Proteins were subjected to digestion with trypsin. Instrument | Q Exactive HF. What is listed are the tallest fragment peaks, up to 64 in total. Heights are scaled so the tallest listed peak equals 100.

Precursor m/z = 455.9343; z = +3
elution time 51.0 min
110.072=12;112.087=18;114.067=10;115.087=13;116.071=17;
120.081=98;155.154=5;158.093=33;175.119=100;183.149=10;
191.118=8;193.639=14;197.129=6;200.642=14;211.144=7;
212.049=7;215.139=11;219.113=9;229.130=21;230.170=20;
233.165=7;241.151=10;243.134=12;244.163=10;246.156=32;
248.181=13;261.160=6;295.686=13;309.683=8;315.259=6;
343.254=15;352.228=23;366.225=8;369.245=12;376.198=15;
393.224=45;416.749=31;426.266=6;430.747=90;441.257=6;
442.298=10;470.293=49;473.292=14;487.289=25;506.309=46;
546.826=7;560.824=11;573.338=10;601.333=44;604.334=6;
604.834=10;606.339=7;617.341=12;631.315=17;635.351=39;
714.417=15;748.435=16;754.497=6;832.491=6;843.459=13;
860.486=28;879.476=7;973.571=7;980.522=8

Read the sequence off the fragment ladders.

The precursor ion (m/z 455.9343, charge 3+) has a neutral mass of 1364.781 Da.

Series: y; read from: C-terminus; start: water plus a proton (19.018):
y1 175.119: +156.101 = R
y2 246.156: +71.037 = A
y3 393.224: +147.068 = F
y4 506.309: +113.085 = L/I
y5 635.351: +129.042 = E
y6 748.435: +113.084 = L/I
y7 879.476: +131.041 = M
y8 980.522: +101.046 = T
Intact peptide (MH+) less the final y ion: 385.27 = R with the terminal +229.16

b ions, from the N-terminus, starting at a proton (1.007):
b? 860.486: +859.479 = a gap (residues unknown)
b? 973.571: +113.085 = L/I
Delta (MH+ - H2O - last b): 374.21 = a gap (residues unknown)

Assigned peptide (tmt)-RTMLEIFAR, theoretical mass 1364.780 Da. The mass differences alone cannot distinguish L from I.

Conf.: very high, 99%
Peak labels: 175.119 (y1), 120.081 (imm F), 430.747 (b5(2+)), 470.293 (b2-17), 506.309 (y4), 393.224 (y3), 601.333 (b3-17), 635.351 (y5), 158.093 (y1-17), 246.156 (y2), 860.486 (b5), 487.289 (b6(2+)), 229.130 (y2-17), 230.170 (tag ion), 112.087 (imm R-17), 748.435 (y6), 714.417 (b4-17), 376.198 (y3-17), 193.639 (b1(2+)), 843.459 (b5-17), 243.134 (internal-LE), 617.341 (y5-18), 560.824 (b7(2+)), 215.139 (internal-LE-28), 244.163 (b2(2+)), 219.113 (internal-FA), 191.118 (internal-FA-28), 309.683 (b3(2+)), 980.522 (y8), 366.225 (b4(2+)), 233.165 (internal-IF-28), 879.476 (y7), 973.571 (b6), 832.491 (a5), 261.160 (internal-IF)